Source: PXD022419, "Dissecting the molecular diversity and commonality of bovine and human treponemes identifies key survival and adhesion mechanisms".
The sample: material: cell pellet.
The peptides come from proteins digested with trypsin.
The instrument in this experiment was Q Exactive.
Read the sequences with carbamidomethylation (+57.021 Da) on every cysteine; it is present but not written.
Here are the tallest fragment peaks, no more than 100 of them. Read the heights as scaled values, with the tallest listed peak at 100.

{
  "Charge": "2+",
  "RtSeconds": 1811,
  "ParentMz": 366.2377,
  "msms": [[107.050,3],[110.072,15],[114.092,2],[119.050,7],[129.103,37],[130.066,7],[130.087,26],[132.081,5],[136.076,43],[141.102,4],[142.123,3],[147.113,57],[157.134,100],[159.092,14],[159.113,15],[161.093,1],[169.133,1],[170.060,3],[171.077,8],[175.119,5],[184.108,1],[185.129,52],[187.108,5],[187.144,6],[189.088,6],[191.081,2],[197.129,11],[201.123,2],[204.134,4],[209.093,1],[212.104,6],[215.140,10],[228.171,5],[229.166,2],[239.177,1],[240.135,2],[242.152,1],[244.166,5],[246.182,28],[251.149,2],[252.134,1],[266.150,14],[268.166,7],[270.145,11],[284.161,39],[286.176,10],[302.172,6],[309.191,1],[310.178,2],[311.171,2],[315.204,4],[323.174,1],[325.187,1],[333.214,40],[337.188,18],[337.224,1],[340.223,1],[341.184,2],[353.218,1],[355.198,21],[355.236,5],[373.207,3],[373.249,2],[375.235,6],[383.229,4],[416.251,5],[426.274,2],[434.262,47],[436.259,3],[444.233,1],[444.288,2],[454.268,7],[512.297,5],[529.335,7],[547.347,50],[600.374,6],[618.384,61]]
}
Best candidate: LALTSVK
ID confidence: 0.98
Modified residues: none
Error: +2.7 ppm
Share of listed intensity explained: 72%
Bonds covered: 6 of 6
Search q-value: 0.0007
Measured neutral mass: 730.461 Da
Residues whose order the peaks leave open: none
Peak annotations:
  147.113 y1
  246.182 y2
  333.214 y3
  434.262 y4
  547.347 y5
  618.384 y6
  185.129 b2
  129.103 y1-H2O
  130.087 y1-NH3
  228.171 y2-H2O
  315.204 y3-H2O
  416.251 y4-H2O
  529.335 y5-H2O
  600.374 y6-H2O
  157.134 a2
  159.113 int. SV-CO
  161.093 int. TS-CO
  171.077 int. TS-H2O
  187.108 int. SV
  187.144 int. LT-CO
  189.088 int. TS
  197.129 int. LT-H2O
  215.140 int. LT
  268.166 int. ALT-H2O
  284.161 int. LTS-H2O
  286.176 int. ALT
  302.172 int. LTS
  373.207 int. ALTS